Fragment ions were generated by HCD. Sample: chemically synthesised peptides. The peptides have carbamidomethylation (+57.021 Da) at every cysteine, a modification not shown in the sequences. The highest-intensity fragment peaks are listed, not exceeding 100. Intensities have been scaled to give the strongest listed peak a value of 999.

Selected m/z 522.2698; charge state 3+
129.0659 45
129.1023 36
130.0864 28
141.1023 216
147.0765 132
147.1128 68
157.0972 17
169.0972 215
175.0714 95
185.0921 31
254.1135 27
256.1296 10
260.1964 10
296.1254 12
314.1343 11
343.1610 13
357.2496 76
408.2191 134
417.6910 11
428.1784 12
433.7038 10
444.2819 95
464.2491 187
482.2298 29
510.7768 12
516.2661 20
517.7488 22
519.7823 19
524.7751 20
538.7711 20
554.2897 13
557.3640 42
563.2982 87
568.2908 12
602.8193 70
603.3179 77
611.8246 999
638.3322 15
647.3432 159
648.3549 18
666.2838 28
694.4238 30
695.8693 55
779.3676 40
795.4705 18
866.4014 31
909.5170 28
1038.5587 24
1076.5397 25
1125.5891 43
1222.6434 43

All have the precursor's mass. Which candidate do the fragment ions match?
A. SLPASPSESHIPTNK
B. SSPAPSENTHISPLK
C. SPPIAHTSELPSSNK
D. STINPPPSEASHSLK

It's B: SSPAPSENTHISPLK. For the b and y ions, the match counts are 1 for A, 18 for B, 3 for C and 2 for D.

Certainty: 0.99
What each peak is:
611.82	y11²⁺
141.10	int(PA-CO)
169.10	int(PA)
464.25	y13³⁺
647.34	y12²⁺
147.08	a2
175.07	b2
444.28	y4
563.30	y10²⁺
603.32	y11-H2O²⁺+i
357.25	y3
602.82	y11-H2O²⁺
147.11	y1
695.87	y13²⁺
1222.64	y11
1125.59	y10
557.36	y5
129.10	y1-H2O
185.09	int(SP)
694.42	y6
909.52	y8
130.09	y1-NH3
666.28	int(PSENTH)
254.11	b3-H2O
1038.56	y9
516.27	prec-H2O³⁺
519.78	y9²⁺
795.47	y7
157.10	int(SP-CO)
638.33	y12-H2O²⁺
343.16	b4
554.29	y10-H2O²⁺
510.78	y9-H2O²⁺
296.13	int(PSE-H2O)
428.18	int(PSEN)
314.13	int(PSE)
256.13	int(SPA)
260.20	y2